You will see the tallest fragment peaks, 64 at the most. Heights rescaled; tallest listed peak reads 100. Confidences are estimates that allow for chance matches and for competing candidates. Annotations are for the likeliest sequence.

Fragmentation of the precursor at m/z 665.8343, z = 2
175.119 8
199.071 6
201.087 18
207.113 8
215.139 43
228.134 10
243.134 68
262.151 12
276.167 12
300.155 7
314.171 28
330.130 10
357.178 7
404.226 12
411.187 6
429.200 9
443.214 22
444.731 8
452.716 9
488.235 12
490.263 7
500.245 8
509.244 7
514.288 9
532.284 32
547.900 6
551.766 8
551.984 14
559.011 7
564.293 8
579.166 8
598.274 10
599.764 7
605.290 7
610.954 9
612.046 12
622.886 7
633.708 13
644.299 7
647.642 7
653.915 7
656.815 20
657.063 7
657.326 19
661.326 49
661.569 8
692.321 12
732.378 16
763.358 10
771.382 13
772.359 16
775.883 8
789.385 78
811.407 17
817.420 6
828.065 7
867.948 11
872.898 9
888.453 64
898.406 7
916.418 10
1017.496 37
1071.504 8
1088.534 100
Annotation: 175.119: y1 | 276.167: y2 | 404.226: y3 | 532.284: y4 | 661.326: y5 | 789.385: y6 | 888.453: y7 | 444.731: y7++ | 1017.496: y8 | 1088.534: y9 | 243.134: b2 | 314.171: b3 | 443.214: b4 | 644.299: y5-NH3 | 771.382: y6-H2O | 772.359: y6-NH3 | 500.245: y8-H2O++ | 1071.504: y9-NH3 | 215.139: a2 | 657.326: precursor-NH3++ | 201.087: internal EA | 228.134: internal VQ | 300.155: internal AEV | 330.130: internal EAE | 357.178: internal EVQ | 429.200: internal EAEV
Assignment: LEAEVQEQQTR [99%]
PTMs: none
Chemical formula: C54H91N17O22
Precursor error: +1.2 ppm
Explained intensity: 66%
Protein match: Surface antigen repeat-containing protein (TGME49_213392, S8GRL1)
Species: Toxoplasma gondii
Precursor neutral mass: 1329.654 Da
Order taken from the database: L1-E2

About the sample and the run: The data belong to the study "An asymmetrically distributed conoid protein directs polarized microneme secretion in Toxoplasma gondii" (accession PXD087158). Sample origin: Toxoplasma gondii ME49. The sample: extract: streptavidin enrichment of biotinylated proteins, in-gel tryptic digest. Protease: trypsin.